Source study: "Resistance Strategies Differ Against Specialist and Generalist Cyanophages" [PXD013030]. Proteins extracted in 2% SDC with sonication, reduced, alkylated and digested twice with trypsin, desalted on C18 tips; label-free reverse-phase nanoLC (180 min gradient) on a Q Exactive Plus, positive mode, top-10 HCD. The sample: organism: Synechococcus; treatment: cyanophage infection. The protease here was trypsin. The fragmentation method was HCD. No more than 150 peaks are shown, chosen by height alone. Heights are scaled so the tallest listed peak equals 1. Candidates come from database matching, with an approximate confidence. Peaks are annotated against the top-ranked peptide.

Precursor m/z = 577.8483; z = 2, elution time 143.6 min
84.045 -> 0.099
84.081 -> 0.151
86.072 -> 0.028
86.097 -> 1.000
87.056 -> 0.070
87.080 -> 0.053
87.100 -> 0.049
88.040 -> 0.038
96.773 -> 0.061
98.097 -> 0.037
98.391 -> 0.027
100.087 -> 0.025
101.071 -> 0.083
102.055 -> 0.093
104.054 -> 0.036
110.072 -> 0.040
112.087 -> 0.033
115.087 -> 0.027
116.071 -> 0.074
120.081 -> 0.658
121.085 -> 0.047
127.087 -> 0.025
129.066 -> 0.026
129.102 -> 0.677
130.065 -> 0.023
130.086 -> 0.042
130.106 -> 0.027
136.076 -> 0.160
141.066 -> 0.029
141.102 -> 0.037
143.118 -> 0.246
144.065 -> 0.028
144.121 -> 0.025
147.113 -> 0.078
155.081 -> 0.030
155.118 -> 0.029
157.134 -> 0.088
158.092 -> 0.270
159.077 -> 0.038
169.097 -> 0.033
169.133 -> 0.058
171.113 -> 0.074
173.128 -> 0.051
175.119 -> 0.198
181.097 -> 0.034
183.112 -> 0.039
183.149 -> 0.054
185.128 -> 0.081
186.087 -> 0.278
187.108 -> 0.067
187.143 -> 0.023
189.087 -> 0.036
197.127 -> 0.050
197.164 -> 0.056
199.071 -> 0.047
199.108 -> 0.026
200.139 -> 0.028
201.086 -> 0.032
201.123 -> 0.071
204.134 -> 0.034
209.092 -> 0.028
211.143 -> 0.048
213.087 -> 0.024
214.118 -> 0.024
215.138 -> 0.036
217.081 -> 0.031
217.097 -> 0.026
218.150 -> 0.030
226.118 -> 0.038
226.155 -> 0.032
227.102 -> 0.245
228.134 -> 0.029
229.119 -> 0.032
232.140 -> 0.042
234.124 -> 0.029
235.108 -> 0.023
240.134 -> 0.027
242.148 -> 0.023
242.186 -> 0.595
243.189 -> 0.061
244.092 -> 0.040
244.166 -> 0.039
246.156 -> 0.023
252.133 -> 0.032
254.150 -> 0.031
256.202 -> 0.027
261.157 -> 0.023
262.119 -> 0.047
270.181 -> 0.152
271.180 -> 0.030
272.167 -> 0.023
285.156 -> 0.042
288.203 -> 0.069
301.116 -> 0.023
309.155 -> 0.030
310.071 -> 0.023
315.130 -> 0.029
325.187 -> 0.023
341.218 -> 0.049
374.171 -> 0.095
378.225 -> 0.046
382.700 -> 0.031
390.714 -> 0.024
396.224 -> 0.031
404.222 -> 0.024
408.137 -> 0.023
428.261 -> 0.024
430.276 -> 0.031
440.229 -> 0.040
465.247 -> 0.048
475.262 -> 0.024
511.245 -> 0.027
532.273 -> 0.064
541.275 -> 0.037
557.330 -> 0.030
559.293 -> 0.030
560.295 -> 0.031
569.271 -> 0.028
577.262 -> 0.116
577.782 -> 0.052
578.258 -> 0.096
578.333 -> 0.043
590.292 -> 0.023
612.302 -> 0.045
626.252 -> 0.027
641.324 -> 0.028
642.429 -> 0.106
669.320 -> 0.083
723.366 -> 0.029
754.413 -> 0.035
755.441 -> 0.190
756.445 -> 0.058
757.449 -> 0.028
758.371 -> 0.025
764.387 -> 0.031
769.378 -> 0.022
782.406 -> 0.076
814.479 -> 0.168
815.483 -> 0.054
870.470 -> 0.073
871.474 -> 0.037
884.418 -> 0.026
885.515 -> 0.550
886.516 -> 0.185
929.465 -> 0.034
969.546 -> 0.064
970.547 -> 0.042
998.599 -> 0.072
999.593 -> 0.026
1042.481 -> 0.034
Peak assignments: 175.12 is y1, 288.20 is y2, 642.43 is y6, 814.48 is y8, 885.52 is y9, 998.60 is y10, 270.18 is b2, 341.22 is b3, 641.32 is b7, 754.41 is b8, 158.09 is y1-NH3, 129.10 is a1, 242.19 is a2, 101.07 is internal AG-CO, 129.07 is internal AG, 157.13 is internal IA-CO, 185.13 is internal IA, 242.15 is internal IAG, 244.09 is internal AGD, 301.12 is internal AGDG, 86.10 is imm(L/I), 88.04 is imm(D), 112.09 is imm(R-NH3), 87.10 is imm(L/I) 13C, 130.11 is a1 13C, 243.19 is a2 13C, 815.48 is y8 13C, 886.52 is y9 13C
Candidate peptides:
1) [+57.0215]-VIAGDGALLLR (very likely, 85%)
2) another sequence or form (long shot, 15%)
Monoisotopic mass: 1153.6819 Da; Intensity explained: 42%; Bond coverage: 8 of 10; Neutral mass: 1153.682 Da